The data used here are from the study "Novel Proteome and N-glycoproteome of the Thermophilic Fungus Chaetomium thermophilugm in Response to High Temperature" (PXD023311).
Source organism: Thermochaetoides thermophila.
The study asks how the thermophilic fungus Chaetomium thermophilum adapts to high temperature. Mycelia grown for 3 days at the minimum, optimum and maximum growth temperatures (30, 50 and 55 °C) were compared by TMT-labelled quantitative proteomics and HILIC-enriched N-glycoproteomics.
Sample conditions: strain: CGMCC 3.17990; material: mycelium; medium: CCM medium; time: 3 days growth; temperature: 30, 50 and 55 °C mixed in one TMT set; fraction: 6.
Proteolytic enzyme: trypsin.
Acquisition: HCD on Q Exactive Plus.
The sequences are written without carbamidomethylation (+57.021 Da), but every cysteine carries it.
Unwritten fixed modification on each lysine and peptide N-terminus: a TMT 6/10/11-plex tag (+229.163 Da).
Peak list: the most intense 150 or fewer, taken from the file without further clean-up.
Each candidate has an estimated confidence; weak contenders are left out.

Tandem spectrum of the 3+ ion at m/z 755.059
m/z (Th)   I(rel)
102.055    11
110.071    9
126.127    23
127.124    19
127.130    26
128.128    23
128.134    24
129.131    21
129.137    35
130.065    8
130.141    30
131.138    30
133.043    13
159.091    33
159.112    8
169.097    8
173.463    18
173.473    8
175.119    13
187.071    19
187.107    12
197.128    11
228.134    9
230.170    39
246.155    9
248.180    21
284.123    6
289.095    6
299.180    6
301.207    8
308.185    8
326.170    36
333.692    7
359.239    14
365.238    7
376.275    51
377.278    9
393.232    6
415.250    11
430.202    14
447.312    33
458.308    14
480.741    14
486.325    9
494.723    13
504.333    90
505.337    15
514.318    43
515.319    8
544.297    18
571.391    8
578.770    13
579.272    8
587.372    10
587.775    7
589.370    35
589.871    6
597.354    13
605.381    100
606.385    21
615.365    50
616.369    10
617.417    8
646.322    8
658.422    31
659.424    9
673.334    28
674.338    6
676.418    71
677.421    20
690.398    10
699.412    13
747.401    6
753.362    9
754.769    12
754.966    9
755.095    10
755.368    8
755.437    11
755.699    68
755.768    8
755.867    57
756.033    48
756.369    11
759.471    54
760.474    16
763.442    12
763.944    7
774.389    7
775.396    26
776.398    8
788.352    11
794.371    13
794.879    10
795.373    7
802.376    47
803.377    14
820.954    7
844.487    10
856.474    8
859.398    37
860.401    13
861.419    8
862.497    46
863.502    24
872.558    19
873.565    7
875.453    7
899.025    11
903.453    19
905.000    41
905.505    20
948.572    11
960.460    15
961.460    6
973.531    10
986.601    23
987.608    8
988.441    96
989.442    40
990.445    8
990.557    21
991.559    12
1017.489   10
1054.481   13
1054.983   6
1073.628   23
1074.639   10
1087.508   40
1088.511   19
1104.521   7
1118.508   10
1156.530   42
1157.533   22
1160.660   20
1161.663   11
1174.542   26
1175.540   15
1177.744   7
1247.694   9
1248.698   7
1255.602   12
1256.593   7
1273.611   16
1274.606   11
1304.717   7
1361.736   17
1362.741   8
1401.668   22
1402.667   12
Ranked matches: {"AGADEEGEVSVQWATGAK": 0.99}
Modified residues: only the fixed ones; Formula: C92[13C]8H157N23[15N]2O34; Bonds covered: 15 of 17; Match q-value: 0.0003; From protein: DUF1772 domain-containing protein (CTHT_0056090, G0SC64); Residues: 139-156; Protein's organism: Chaetomium thermophilum; Order not fixed by the main ion series: G2-D4
Ion assignments:
mz,ion
376.28,y1
447.31,y2
504.33,y3
605.38,y4
676.42,y5
862.50,y6
990.56,y7
301.21,b1
544.30,b4
673.33,b5
802.38,b6
859.40,b7
988.44,b8
1087.51,b9
1174.54,b10
1273.61,b11
1401.67,b12
486.33,y3-H2O
587.37,y4-H2O
844.49,y6-H2O
973.53,y7-NH3
1156.53,b10-H2O
1255.60,b11-H2O
159.11,int. VS-CO
169.10,int. VS-H2O
187.07,int. AD
187.11,int. VS
228.13,int. VQ
102.06,immonium E
159.09,immonium W
230.17,cleaved tag
126.13,reporter
127.12,reporter
127.13,reporter
128.13,reporter
128.13,reporter
129.13,reporter
129.14,reporter
130.14,reporter
131.14,reporter
377.28,y1 iso1
505.34,y3 iso1
606.39,y4 iso1
674.34,b5 iso1
677.42,y5 iso1
803.38,b6 iso1
860.40,b7 iso1
863.50,y6 iso1
989.44,b8 iso1
990.45,b8 iso2
991.56,y7 iso1
1088.51,b9 iso1
1157.53,b10-H2O iso1
1175.54,b10 iso1
1274.61,b11 iso1
1402.67,b12 iso1